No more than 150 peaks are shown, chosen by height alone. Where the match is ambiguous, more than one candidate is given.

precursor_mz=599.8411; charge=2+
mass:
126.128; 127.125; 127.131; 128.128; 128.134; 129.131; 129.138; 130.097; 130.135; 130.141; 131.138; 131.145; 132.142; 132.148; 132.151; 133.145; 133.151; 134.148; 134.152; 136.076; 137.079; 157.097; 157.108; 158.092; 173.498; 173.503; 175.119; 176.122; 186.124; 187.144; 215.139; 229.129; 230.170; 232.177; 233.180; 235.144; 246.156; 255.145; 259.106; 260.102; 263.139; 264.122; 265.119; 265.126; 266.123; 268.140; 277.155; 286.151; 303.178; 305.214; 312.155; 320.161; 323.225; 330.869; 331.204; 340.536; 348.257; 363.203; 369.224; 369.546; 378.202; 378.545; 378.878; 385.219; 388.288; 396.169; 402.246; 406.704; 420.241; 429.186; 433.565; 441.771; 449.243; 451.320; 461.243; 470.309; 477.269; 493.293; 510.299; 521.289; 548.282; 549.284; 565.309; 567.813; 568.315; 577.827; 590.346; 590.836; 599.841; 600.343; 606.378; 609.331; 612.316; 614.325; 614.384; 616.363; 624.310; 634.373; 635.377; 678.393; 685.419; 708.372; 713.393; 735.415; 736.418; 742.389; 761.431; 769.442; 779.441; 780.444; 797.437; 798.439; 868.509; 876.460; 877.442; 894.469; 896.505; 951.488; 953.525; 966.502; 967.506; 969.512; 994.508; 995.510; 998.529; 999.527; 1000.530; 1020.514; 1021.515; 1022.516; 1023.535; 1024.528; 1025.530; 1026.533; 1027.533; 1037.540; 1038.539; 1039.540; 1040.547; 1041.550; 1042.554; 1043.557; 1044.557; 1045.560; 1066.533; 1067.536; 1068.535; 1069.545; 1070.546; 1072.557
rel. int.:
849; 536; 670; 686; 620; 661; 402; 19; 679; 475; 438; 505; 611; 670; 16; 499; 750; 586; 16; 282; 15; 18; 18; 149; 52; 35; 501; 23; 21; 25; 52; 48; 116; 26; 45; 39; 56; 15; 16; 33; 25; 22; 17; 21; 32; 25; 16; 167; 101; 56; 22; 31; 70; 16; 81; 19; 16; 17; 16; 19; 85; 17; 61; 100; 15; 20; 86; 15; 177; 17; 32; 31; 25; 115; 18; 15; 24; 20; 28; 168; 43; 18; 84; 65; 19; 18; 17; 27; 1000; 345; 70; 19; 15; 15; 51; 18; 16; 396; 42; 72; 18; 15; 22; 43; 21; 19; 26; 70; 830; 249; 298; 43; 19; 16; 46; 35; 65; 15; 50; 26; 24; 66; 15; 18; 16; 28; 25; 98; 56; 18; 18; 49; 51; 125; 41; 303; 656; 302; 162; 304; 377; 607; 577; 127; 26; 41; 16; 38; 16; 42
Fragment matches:
reporter ion: 126.128
reporter ion: 127.125
reporter ion: 127.131
reporter ion: 128.128
reporter ion: 128.134
reporter ion: 129.131
reporter ion: 129.138
reporter ion: 130.135
reporter ion: 130.141
reporter ion: 131.138
reporter ion: 131.145
reporter ion: 132.142
reporter ion: 132.148
reporter ion: 132.151
reporter ion: 133.145
reporter ion: 133.151
reporter ion: 134.148
reporter ion: 134.152
immonium Y: 136.076
immonium Y iso1: 137.079
int VG: 157.097
y(1)-H2O+: 157.108
y(1)-NH3+: 158.092
y(1)+: 175.119
y(1)+ iso1: 176.122
int TL-CO: 187.144
int TL: 215.139
y(2)-NH3+: 229.129
int YV-CO: 235.144
y(2)+: 246.156
int YV: 263.139
int LY: 277.155
y(3)-NH3+: 286.151
y(3)+: 303.178
tag ion: 305.214
int YVG: 320.161
int TLY: 378.202
y(4)-NH3+: 385.219
y(4)+: 402.246
b(1)+: 420.241
int TLYV: 477.269
a(2)+: 493.293
b(2)+: 521.289
y(5)-NH3+: 548.282
y(5)-NH3+ iso1: 549.284
y(5)+: 565.309
p-H2O++: 590.836
p++: 599.841
p++ iso1: 600.343
a(3)+: 606.378
b(3)-H2O+: 616.363
b(3)+: 634.373
b(3)+ iso1: 635.377
y(6)+: 678.393
y(7)-H2O+: 761.431
a(4)+: 769.442
y(7)+: 779.441
y(7)+ iso1: 780.444
b(4)+: 797.437
b(4)+ iso1: 798.439
a(5)+: 868.509
b(5)+: 896.505
b(6)+: 953.525
Suggested sequence: [TMTpro]-DTLYVGAR
Reliability: 0.99
Mods: a TMTpro tag on the N-terminus
Elemental formula: C47[13C]7H88N12[15N]2O16
Monoisotopic mass: 1197.6678 Da
Intensity explained: 73%
Bond coverage: 7 of 7
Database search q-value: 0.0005
Neutral mass: 1197.668 Da
Residues the ladder does not order: none

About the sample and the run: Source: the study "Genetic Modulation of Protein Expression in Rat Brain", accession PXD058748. The material is from Rattus norvegicus. Sample details: material: whole brain. The digestion used trypsin. MS instrument: Orbitrap Fusion | fragmentation: HCD.